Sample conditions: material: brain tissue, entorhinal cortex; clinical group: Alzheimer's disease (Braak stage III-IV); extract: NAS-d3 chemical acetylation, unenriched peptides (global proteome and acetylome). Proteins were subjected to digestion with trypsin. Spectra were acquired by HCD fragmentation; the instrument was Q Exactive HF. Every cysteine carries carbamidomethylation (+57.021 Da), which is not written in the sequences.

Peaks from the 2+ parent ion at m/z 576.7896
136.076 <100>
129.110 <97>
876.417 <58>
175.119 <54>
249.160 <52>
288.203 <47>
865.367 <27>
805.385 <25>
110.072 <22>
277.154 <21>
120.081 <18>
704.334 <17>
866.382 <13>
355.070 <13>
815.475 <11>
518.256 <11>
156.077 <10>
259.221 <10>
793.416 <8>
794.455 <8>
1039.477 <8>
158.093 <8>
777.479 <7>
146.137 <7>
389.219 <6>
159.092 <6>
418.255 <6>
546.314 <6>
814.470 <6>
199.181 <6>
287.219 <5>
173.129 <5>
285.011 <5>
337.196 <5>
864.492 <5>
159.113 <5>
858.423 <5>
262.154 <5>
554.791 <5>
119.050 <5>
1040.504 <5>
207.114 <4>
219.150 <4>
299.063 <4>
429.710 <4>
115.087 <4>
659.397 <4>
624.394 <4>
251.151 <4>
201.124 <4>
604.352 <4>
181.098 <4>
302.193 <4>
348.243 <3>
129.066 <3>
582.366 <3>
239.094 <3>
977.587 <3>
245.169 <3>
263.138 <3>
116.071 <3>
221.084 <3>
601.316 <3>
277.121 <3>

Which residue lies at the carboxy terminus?
Arginine, written R.

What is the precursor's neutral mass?
1151.565 Da = 2 × (m/z − 1.00728).

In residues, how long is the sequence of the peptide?
The peptide has 9 residues.

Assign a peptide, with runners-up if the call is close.
  LYATWEVDR - 99%

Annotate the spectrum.
136.076 imm Y
158.093 y1-NH3
159.092 imm W
175.119 y1
249.160 a2
277.154 b2
389.219 y3
429.710 y7-H2O++
518.256 y4
704.334 y5
805.385 y6
858.423 y7-H2O
876.417 y7
1039.477 y8